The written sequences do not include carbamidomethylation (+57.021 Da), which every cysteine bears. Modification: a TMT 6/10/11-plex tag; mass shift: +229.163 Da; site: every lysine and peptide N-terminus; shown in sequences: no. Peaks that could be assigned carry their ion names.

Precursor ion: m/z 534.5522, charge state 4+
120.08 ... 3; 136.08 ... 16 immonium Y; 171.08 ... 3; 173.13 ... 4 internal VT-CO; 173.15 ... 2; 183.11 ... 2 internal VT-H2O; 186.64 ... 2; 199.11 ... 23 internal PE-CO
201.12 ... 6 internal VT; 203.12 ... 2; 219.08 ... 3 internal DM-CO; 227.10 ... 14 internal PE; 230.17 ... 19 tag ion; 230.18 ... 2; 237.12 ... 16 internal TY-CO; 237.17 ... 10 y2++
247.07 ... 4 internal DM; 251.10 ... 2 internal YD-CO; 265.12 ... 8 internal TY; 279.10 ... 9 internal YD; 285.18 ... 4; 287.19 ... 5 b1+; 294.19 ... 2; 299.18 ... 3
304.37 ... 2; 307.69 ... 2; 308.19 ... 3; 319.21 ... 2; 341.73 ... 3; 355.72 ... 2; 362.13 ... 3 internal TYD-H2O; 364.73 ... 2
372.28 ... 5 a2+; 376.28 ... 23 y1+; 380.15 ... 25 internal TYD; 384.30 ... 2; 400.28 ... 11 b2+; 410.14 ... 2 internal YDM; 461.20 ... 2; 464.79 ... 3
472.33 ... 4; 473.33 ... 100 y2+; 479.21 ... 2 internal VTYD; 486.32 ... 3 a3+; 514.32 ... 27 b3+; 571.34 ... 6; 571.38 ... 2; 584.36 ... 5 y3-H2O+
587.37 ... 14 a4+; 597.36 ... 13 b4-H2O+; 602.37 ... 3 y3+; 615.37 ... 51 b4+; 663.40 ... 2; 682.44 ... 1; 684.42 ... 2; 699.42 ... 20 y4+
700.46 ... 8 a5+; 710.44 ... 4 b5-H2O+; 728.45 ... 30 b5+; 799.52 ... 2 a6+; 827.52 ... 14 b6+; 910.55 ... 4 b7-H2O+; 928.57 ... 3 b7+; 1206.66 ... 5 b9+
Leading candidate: GINTLVTYDMVPEPK
Confidence: confident, 99%
Formula: C91[13C]8H161N19[15N]2O28S
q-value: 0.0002
Neutral mass: 2134.180 Da
Stretches of unproven order: Y8-D9, M10-V11

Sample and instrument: Taxon: Homo sapiens. Proteins were proteolysed with trypsin. Data were collected with HCD fragmentation on Q Exactive HF.